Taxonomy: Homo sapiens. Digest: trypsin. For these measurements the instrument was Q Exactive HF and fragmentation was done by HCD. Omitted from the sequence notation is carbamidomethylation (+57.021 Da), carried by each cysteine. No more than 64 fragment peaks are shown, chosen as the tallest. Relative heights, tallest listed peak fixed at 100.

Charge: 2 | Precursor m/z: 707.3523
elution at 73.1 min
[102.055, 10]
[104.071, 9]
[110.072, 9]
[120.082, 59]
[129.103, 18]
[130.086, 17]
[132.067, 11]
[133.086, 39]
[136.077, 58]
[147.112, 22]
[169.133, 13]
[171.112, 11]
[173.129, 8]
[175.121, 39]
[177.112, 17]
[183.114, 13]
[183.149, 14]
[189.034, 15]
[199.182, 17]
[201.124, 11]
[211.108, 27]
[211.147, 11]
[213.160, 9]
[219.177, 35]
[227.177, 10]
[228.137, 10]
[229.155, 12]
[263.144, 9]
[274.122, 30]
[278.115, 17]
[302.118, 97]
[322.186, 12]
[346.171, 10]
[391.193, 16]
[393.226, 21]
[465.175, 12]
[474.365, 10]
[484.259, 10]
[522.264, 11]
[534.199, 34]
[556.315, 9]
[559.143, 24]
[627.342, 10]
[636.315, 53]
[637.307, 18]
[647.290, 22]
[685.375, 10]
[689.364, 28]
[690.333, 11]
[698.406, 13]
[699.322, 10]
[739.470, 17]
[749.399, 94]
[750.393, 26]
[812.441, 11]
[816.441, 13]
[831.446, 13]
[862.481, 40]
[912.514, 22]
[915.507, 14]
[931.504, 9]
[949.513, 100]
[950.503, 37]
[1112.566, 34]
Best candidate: (+27.99)-CLYSLINEAFR (90%)
Chemical formula: C63H96N16O19S
Theoretical neutral mass: 1412.6758 Da
Precursor mass error: +10.0 ppm
Backbone bonds with an ion: 10 of 10
Protein: Peroxisomal bifunctional enzyme (EHHADH, Q08426)
Residues: 623-633
Taxon: Homo sapiens
Observed mass: 1412.690 Da
Fragment assignments:
175.121 → y1+
322.186 → y2+
393.226 → y3+
522.264 → y4+
636.315 → y5+
749.399 → y6+
862.481 → y7+
949.513 → y8+
1112.566 → y9+
189.034 → b1+
302.118 → b2+
465.175 → b3+
931.504 → y8-H2O+
534.199 → b4-H2O+
647.290 → b5-H2O+
274.122 → a2+
173.129 → internal SL-CO
183.114 → internal SL-H2O
199.182 → internal LI-CO
201.124 → internal SL
227.177 → internal LI
228.137 → internal IN
102.055 → E immonium
120.082 → F immonium
136.077 → Y immonium